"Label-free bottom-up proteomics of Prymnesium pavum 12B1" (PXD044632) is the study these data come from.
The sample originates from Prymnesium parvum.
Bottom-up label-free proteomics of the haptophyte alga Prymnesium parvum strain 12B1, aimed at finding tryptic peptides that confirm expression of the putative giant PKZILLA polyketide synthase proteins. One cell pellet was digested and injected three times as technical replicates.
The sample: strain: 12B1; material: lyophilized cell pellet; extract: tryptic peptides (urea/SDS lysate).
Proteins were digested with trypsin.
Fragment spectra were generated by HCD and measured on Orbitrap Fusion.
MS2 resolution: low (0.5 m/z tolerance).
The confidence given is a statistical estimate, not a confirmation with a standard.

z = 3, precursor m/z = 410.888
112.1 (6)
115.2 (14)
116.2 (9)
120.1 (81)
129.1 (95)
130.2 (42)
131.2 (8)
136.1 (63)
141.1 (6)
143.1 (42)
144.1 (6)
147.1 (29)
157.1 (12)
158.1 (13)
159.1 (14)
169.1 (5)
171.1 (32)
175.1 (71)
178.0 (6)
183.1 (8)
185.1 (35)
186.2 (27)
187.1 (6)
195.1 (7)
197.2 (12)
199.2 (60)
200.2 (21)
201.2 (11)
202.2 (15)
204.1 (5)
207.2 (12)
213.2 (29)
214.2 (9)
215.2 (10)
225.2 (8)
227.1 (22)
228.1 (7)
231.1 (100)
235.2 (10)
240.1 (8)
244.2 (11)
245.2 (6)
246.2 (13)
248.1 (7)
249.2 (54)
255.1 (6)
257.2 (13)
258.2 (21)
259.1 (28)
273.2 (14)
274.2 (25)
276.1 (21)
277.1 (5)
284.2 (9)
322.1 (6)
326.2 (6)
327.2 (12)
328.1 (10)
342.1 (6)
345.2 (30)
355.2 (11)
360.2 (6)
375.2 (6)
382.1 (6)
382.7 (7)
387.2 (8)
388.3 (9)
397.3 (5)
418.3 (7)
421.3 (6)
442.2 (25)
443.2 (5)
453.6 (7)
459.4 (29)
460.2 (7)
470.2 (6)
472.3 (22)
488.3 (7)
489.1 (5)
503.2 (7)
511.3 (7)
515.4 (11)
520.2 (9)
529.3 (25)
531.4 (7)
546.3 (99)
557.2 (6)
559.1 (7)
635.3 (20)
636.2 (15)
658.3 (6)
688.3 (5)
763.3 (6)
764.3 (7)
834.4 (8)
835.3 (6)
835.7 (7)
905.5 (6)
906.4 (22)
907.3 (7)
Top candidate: ILVAAKDDEEK - 0.99
Elemental formula: C53H91N13O20
Intensity explained: 20%
Bond coverage: 8 of 10
Protein match: Uncharacterized protein (AB1Y20_011128, A0AB34IKY5)
Residues: 571-581
Residues whose order the peaks leave open: D8-E9
Matched peaks: y1-H2O = 129.1, y1 = 147.1, a2 = 199.2, b2 = 227.1, y2-H2O = 258.2, y2-NH3 = 259.1, y2 = 276.1, b3 = 326.2, y3-H2O = 387.2, y3-NH3 = 388.3, b4 = 397.3, y4 = 520.2, y5 = 635.3, y6 = 763.3, y7 = 834.4, y8 = 905.5